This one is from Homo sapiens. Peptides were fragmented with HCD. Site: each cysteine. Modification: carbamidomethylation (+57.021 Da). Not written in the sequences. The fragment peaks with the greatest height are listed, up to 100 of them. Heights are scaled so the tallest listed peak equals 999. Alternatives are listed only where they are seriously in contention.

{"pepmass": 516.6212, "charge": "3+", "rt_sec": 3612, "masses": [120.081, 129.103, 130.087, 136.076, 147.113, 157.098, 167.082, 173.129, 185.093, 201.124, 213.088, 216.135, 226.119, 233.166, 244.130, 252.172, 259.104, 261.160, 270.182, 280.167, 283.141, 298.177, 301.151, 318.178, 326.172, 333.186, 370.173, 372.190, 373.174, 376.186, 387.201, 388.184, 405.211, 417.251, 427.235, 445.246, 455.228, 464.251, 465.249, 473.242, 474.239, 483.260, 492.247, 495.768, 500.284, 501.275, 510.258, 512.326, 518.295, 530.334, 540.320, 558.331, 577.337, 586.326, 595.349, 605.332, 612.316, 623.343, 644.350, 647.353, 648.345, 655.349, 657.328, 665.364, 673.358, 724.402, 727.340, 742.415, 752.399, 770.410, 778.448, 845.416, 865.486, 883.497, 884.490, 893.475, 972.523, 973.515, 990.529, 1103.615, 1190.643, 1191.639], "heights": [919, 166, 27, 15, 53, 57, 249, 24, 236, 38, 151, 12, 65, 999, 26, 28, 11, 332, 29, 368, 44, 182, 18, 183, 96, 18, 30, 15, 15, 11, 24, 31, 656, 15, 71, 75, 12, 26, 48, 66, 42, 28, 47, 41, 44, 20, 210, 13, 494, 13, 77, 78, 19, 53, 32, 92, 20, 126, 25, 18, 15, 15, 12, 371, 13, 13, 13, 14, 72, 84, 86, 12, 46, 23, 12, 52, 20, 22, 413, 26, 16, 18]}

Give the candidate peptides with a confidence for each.
- FIPSIPDIFLSGNK, near certain

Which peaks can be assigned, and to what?
120.081: imm F
129.103: y(1)-H2O
130.087: y(1)-NH3
147.113: y(1)
157.098: PS-CO internal
167.082: PS-H2O internal
173.129: SI-CO internal
185.093: PS internal
201.124: SI internal
213.088: PD internal
233.166: a(2)
244.130: y(2)-NH3
259.104: SGN internal
261.160: b(2)
280.167: IPS-H2O internal
298.177: IPS internal
301.151: y(3)-NH3
318.178: y(3)
326.172: IPD internal
333.186: y(6) 2+
372.190: LSGN internal
376.186: DIF internal
387.201: y(4)-H2O
388.184: y(4)-NH3
405.211: y(4)
417.251: a(4)
427.235: b(4)-H2O
445.246: b(4)
473.242: PDIF internal
495.768: y(9) 2+
500.284: y(5)-H2O
510.258: PSIPD internal
518.295: y(5)
530.334: a(5)
540.320: b(5)-H2O
558.331: b(5)
586.326: PDIFL internal
623.343: PSIPDI internal
644.350: y(12) 2+
647.353: y(6)-H2O
665.364: y(6)
673.358: PDIFLS internal
742.415: a(7)
752.399: b(7)-H2O
770.410: b(7)
778.448: y(7)
865.486: b(8)-H2O
883.497: b(8)
893.475: y(8)
972.523: y(9)-H2O
990.529: y(9)
1103.615: y(10)
1190.643: y(11)
1191.639: y(11) isotope

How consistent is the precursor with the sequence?
From the calculated m/z, 516.6205, an error of +1.4 ppm follows.

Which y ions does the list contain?
y1, y3, y4, y5, y6, y7, y8, y9, y10, y11 and y12.

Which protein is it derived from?
Toll-like receptor 5 (TLR5, O60602), residues 401 to 414.

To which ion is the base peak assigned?
m/z 233.166: a(2), the first 2 residues (FI), charge 1+, minus CO.